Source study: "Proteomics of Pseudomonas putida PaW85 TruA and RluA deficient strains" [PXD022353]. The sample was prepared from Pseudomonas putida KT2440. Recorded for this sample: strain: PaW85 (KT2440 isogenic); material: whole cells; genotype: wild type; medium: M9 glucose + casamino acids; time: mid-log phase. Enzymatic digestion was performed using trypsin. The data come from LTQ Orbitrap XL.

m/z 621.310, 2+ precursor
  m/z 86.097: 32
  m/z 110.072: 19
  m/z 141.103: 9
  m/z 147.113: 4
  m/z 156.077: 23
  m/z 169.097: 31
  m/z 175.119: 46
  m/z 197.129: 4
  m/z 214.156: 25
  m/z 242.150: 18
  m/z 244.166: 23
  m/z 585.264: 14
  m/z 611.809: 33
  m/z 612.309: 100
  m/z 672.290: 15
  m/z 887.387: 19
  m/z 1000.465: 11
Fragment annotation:
156.077,y1 +H
585.264,y6
672.290,y7 +S
887.387,y9 +SQ
1000.465,y10 +L
242.150,b2 +QL
214.156,a2
612.309,p-H2O 2+
86.097,Imm-L/I
110.072,Imm-H
Proposed peptide: QLLSQSGPSSTH
How sure: probable, 90%
Modified residues: none; Elemental formula: C51H84N16O20; Calculated monoisotopic mass: 1240.6048 Da; Bond coverage: 5 of 11; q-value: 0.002; Source protein: Dehydrogenase (PP_1892, Q88LN7); Location: 125-136; Organism: Pseudomonas putida; Residues the ladder does not order: Q1-L2, S4-Q5, G7-T11